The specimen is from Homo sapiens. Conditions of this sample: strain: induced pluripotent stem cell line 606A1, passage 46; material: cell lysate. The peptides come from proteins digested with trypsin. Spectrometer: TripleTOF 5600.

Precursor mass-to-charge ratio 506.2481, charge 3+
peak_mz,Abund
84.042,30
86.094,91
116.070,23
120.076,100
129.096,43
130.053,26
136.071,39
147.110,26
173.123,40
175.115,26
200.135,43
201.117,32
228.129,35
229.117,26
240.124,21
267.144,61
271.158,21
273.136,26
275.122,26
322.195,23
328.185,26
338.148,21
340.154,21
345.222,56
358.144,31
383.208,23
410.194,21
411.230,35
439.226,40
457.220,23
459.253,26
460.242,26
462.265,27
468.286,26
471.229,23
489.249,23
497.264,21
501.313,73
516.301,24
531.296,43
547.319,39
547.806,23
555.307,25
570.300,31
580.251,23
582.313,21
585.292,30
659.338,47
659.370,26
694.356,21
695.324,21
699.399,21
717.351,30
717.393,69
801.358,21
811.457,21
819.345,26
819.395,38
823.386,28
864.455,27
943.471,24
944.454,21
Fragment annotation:
86.09	imm L/I
328.19	internal DLV
340.15	b3-H2O
345.22	y3
410.19	y8++
439.23	b4-H2O
457.22	b4
531.30	y5
585.29	b5
659.34	y7
694.36	y13++
801.36	y8-H2O
First choice: EDLVQIC(+57.02)GAADGIR
Posterior probability: 99%
Other contenders: n/a
Modifications: carbamidomethylation on C7
Elemental formula: C62H105N19O23S
Precursor error: -8.3 ppm
Matched intensity: 22%
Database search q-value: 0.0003
Neutral mass: 1515.722 Da